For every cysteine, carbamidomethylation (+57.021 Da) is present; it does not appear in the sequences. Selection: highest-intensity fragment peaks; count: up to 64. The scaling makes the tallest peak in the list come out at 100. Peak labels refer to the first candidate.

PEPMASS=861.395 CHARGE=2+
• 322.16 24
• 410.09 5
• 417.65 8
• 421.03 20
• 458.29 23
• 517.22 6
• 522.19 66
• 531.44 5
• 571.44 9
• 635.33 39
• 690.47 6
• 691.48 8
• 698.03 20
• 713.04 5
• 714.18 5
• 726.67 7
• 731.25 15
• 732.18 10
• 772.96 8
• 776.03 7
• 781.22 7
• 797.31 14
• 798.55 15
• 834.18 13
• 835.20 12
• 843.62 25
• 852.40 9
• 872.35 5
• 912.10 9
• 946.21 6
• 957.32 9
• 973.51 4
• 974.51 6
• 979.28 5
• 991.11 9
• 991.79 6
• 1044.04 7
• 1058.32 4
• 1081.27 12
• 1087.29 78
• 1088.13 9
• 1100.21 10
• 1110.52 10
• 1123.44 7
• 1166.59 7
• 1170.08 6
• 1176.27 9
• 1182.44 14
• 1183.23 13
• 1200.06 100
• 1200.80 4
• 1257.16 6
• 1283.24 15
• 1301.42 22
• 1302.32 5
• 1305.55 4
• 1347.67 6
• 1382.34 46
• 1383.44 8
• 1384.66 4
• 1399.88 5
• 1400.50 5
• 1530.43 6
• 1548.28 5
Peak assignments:
m/z 322.16: y2
m/z 421.03: y3
m/z 522.19: y4
m/z 635.33: y5
m/z 991.11: y8
m/z 1176.27: y10
m/z 1305.55: y11
m/z 1087.29: b10
m/z 1200.06: b11
m/z 1301.42: b12
m/z 1400.50: b13
m/z 973.51: y8-H2O
m/z 713.04: b7-H2O
m/z 714.18: b7-NH3
m/z 957.32: b9-NH3
m/z 1182.44: b11-H2O
m/z 1283.24: b12-H2O
m/z 1382.34: b13-H2O
m/z 1530.43: b14-NH3
m/z 946.21: a9
m/z 731.25: b7 or y6-NH3
m/z 852.40: precursor-H2O++
m/z 1088.13: b10 isotope
m/z 1302.32: b12 isotope
Suggested sequence: (ac)-AGDMENAENILTVM(ox)R (favoured)
Measured neutral mass: 1720.775 Da

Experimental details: The sample is from Homo sapiens. Recorded for this sample: strain: MCF-7; material: cells; extract: immunoprecipitate, in-gel trypsin digest. Digested with trypsin. The fragment scans are low resolution (about ±0.5 m/z).